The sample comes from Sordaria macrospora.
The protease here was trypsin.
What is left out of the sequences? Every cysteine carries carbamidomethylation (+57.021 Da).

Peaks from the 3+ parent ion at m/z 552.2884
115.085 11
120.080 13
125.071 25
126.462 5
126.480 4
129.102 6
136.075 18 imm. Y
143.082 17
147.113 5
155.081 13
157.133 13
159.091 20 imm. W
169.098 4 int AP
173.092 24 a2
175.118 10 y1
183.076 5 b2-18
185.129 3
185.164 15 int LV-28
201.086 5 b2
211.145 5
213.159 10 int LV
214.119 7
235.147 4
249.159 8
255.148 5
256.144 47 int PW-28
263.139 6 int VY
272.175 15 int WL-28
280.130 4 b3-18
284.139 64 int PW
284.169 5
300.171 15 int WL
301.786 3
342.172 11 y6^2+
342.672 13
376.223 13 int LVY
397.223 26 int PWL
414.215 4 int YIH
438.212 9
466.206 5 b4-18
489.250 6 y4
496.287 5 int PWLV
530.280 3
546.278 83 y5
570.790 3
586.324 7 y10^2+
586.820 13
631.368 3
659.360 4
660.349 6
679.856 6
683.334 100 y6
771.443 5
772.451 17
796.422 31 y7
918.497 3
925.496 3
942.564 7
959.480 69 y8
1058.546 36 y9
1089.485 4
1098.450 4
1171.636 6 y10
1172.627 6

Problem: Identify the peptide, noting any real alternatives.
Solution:
  EAPWLVYIHGGAWR: high

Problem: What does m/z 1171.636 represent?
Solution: Peak at m/z 1171.636, assigned y10: the last 10 residues (LVYIHGGAWR), charge 1+.